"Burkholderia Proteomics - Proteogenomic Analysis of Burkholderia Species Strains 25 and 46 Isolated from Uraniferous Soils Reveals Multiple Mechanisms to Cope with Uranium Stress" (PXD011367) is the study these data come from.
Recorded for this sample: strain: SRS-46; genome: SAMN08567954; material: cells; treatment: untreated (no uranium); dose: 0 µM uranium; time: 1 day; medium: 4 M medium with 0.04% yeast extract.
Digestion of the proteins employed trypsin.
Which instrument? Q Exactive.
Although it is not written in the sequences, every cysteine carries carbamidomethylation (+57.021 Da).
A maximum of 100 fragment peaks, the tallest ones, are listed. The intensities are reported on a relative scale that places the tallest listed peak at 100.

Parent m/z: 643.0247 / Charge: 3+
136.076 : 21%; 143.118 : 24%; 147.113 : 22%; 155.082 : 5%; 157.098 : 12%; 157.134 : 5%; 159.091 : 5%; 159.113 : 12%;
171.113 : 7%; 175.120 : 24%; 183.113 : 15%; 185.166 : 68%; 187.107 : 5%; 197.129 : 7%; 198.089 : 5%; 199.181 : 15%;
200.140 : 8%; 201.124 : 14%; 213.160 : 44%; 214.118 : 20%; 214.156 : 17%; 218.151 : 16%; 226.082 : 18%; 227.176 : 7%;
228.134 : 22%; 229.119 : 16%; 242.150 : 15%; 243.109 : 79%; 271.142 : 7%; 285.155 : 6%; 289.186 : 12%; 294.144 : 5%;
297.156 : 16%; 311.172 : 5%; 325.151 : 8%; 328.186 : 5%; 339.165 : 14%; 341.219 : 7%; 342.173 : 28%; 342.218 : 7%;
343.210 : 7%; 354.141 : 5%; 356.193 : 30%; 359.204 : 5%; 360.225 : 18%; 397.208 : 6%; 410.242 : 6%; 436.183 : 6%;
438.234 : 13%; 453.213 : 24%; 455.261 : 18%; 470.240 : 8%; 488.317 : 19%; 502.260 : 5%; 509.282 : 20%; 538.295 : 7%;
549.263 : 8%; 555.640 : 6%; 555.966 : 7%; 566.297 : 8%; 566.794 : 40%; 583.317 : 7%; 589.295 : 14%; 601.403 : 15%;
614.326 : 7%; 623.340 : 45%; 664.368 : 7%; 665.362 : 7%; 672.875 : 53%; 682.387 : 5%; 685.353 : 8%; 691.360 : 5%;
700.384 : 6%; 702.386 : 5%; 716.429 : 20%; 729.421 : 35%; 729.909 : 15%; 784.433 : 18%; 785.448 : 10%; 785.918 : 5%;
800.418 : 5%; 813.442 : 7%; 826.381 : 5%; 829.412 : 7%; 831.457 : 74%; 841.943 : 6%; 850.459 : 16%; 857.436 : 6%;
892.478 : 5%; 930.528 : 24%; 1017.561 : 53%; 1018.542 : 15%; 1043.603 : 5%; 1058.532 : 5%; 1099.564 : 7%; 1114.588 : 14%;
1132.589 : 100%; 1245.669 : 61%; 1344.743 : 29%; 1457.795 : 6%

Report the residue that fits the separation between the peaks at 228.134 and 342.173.
Measured gap 114.039 versus residue mass 114.043: a match to asparagine (N).

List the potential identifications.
{"AGVNQIVIDSVDDLKAAAK": "99%"}

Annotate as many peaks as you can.
* 1132.589 = y11
* 243.109 = internal NQ
* 831.457 = y8
* 185.166 = internal IV-CO
* 1245.669 = y12
* 672.875 = y13 2+
* 1017.561 = y10
* 623.340 = y12 2+
* 213.160 = internal IV
* 566.794 = y11 2+
* 729.421 = y14 2+
* 356.193 = internal NQI
* 1344.743 = y13
* 342.173 = b4
* 930.528 = y9
* 453.213 = b5-NH3
* 147.113 = y1
* 228.134 = b3
* 716.429 = y7
* 509.282 = y10 2+
* 214.118 = internal VN
* 488.317 = y5
* 784.433 = b15 2+
* 360.225 = y4
* 455.261 = internal VNQI
* 214.156 = internal QI-CO
* 850.459 = y16 2+
* 218.151 = y2
* 229.119 = internal ID
* 242.150 = internal QI
* 601.403 = y6
* 201.124 = y2-NH3
* 1114.588 = y11-H2O
* 159.113 = internal SV-CO
* 157.098 = internal GV
* 289.186 = y3
* 200.140 = a3
* 325.151 = b4-NH3
* 566.297 = b6-NH3
* 470.240 = b5
* 341.219 = internal QIV
* 583.317 = b6
* 271.142 = internal GVN
* 813.442 = y8-H2O
* 614.326 = y12-H2O 2+
* 665.362 = b7-NH3
* 664.368 = b7-H2O
* 1457.795 = y14
* 841.943 = y16-NH3 2+
* 328.186 = internal VID
* 682.387 = b7
* 187.107 = internal SV
* 892.478 = b9-H2O